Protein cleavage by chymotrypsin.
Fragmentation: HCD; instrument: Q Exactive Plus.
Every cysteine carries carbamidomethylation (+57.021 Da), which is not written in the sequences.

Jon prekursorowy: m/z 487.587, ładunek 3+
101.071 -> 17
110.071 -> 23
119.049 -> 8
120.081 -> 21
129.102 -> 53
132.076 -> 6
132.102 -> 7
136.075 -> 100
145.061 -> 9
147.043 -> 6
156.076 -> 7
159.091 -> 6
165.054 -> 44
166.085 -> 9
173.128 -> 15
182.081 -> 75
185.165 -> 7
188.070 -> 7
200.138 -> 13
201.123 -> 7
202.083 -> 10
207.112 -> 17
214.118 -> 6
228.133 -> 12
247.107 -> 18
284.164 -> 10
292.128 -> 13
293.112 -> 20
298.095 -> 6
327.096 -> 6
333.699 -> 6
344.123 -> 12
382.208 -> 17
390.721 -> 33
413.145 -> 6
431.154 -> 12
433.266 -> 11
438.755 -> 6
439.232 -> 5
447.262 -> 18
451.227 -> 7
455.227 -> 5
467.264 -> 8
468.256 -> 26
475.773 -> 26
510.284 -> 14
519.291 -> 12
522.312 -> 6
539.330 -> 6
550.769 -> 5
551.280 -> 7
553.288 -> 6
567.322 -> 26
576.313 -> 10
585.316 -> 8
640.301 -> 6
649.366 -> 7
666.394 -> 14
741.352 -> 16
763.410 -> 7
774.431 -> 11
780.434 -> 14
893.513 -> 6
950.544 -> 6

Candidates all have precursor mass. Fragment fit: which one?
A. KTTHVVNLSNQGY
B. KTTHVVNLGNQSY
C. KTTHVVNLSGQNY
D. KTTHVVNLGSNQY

The answer is KTTHVVNLGSNQY, option D. Series b and y, matched ions: 10 for A, 12 for B, 11 for C and 14 for D.

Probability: 0.99
Labelled peaks: 101.071: Imm-Q, 110.071: Imm-H, 136.075: Imm-Y, 145.061: internal-GS, 182.081: y1, 200.138: internal-NL-CO, 202.083: internal-SN, 214.118: internal-VN, 228.133: internal-NL, 284.164: b5++, 292.128: y2-H2O, 293.112: y2-NH3, 333.699: b6++, 382.208: b7-NH3++, 390.721: b7++, 438.755: b8-NH3++, 439.232: internal-TTHV, 447.262: b8++, 451.227: b4-NH3, 467.264: b9-NH3++, 468.256: b4, 475.773: b9++, 510.284: b10-H2O++, 519.291: b10++, 539.330: a5, 567.322: b5, 576.313: b11++, 649.366: b6-NH3, 666.394: b6, 763.410: b7-NH3, 780.434: b7, 893.513: b8, 950.544: b9